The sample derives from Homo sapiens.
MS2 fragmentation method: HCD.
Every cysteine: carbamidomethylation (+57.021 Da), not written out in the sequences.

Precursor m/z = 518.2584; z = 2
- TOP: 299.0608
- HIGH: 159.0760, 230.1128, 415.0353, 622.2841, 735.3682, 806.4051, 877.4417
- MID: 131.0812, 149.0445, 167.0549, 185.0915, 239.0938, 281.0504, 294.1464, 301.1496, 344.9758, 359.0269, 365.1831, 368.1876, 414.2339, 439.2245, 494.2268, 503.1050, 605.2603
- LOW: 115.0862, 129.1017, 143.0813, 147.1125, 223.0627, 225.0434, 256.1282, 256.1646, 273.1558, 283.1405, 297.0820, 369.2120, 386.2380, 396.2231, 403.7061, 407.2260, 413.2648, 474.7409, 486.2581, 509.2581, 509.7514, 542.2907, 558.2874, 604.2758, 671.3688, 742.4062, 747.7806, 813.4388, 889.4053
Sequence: SAAALQEAM(ox)K [99%]
Modified residues: oxidation on M9
Backbone bonds with an ion: 9 of 9
Source protein: F-BAR domain only protein 1 (FCHO1, O14526)
Residues: 272-281
Neutral mass: 1034.502 Da
Peak assignments: y6 735.3682, b3 230.1128, b2 159.0760, y8 877.4417, y7 806.4051, y5 622.2841, b4 301.1496, a2 131.0812, y8²⁺ 439.2245, y4 494.2268, b5 414.2339, y6²⁺ 368.1876, y5-NH3 605.2603, y3 365.1831, y2 294.1464, y1 147.1125, y7-CH4SO 742.4062, y6-CH4SO 671.3688, internal AA 143.0813, a5 386.2380, y8-CH4SO 813.4388, b5-H2O 396.2231, a4 273.1558, precursor-H2O²⁺ 509.2581, precursor-CH4SO²⁺ 486.2581, y5-H2O 604.2758, b4-H2O 283.1405, y7²⁺ 403.7061, b9 889.4053, internal AAL 256.1646, y5-CH4SO 558.2874, b6 542.2907, y9²⁺ 474.7409, y1-H2O 129.1017, internal AA-CO 115.0862, y8-CH4SO²⁺ 407.2260